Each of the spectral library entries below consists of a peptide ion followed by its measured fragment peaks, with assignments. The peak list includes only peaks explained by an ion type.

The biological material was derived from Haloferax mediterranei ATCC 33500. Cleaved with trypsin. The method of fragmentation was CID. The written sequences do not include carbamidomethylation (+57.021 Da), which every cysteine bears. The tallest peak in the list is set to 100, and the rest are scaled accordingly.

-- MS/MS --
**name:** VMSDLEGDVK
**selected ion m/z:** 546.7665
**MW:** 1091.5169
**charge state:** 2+
| m/z | INTENSITY | Annotation |
| :-: | :-: | :-: |
| 72.080 | 49 | V immonium |
| 84.080 | 2 | K-NH3 immonium |
| 104.051 | 4 | M immonium |
| 129.100 | 10 | y1-H2O |
| 147.110 | 11 | y1 |
| 203.120 | 100 | a2 |
| 219.077 | 8 | int(MS) |
| 231.114 | 39 | b2 |
| 246.182 | 9 | y2 |
| 334.104 | 7 | int(MSD) |
| 422.700 | 5 | y8-H2O(2+) |
| 538.251 | 4 | p-NH3(2+) |
| 657.286 | 2 | b6-H2O |
| 660.354 | 11 | y6 |
| 775.382 | 7 | y7 |
| 847.345 | 4 | b8 |
| 862.416 | 56 | y8 |
| 975.430 | 3 | y9-H2O |
| 993.451 | 14 | y9 |
Confidence: very high

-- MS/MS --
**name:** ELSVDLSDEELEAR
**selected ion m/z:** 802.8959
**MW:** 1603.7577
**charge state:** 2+
| m/z | INTENSITY | Annotation |
| :-: | :-: | :-: |
| 86.096 | 52 | L/I immonium |
| 175.117 | 50 | y1 |
| 215.135 | 34 | a2 |
| 243.132 | 100 | b2 |
| 312.155 | 57 | b3-H2O |
| 330.165 | 19 | b3 |
| 411.225 | 23 | b4-H2O |
| 526.250 | 32 | b5-H2O |
| 681.807 | 27 | y12(2+) |
| 729.840 | 22 | y13-NH3(2+) |
| 738.360 | 27 | y13(2+) |
| 746.367 | 18 | y6 |
| 794.386 | 17 | p-NH3(2+) |
| 948.430 | 32 | y8 |
| 1061.504 | 32 | y9 |
| 1176.547 | 30 | y10 |
| 1362.629 | 30 | y12 |
Confidence: high

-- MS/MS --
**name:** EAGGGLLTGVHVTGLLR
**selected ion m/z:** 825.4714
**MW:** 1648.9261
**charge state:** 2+
| m/z | INTENSITY | Annotation |
| :-: | :-: | :-: |
| 86.096 | 36 | L/I immonium |
| 175.119 | 37 | y1 |
| 201.087 | 14 | b2 |
| 354.138 | 20 | b5-H2O |
| 458.303 | 13 | y4 |
| 467.223 | 39 | b6-H2O |
| 485.231 | 42 | b6 |
| 526.804 | 23 | y10(2+) |
| 559.347 | 24 | y5 |
| 658.415 | 13 | y6 |
| 668.402 | 18 | y13(2+) |
| 725.431 | 20 | y15(2+) |
| 760.941 | 16 | y16(2+) |
| 795.479 | 38 | y7 |
| 816.467 | 100 | p-H2O(2+) |
| 855.448 | 19 | b10 |
| 951.577 | 28 | y9 |
| 992.520 | 15 | b11 |
| 1052.619 | 18 | y10 |
| 1165.685 | 23 | y11 |
Confidence: very high